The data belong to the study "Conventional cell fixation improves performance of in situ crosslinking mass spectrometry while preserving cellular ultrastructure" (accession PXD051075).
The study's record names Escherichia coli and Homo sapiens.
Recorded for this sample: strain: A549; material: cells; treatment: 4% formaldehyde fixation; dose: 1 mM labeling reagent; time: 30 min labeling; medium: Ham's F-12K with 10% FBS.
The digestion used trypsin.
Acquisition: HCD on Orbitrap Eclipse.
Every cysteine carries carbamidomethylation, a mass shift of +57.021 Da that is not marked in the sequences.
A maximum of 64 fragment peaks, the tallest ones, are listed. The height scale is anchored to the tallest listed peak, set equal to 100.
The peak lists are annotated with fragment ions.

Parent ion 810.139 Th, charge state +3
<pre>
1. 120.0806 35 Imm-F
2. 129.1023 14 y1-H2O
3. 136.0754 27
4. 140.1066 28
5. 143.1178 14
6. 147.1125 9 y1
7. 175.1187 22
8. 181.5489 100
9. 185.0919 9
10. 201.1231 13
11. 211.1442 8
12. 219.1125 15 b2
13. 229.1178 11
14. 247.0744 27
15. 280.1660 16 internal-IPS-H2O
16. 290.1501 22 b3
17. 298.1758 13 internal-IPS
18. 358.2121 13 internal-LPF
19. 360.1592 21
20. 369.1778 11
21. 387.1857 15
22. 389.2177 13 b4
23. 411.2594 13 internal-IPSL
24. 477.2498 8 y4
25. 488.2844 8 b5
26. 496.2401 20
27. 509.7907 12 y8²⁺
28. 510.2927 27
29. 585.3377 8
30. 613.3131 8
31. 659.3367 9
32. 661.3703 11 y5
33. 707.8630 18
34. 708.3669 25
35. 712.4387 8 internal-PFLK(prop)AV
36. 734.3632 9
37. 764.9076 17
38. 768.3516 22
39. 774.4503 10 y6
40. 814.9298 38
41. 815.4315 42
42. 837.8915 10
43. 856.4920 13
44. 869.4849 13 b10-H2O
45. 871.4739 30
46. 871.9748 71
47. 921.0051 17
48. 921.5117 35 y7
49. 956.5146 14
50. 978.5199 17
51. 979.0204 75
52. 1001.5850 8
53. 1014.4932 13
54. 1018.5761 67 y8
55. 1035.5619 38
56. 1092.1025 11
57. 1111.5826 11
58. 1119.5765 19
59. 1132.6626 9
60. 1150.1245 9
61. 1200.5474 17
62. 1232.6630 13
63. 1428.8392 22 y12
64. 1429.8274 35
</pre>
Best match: AFAVVASALGIPSLLPFLK(prop)AVCK
Certainty: strong, 85%
Alternative assignments: other (very weak, 15%)
PTMs: propionylation on K19
Elemental formula: C116H190N26O28S
Calculated monoisotopic mass: 2427.3964 Da
Protein: Splicing factor 3B subunit 1 (SF3B1, O75533)
Neutral mass: 2427.395 Da
Stretches of unproven order: A1-F2, A6-I11, P12-L15, A20-C22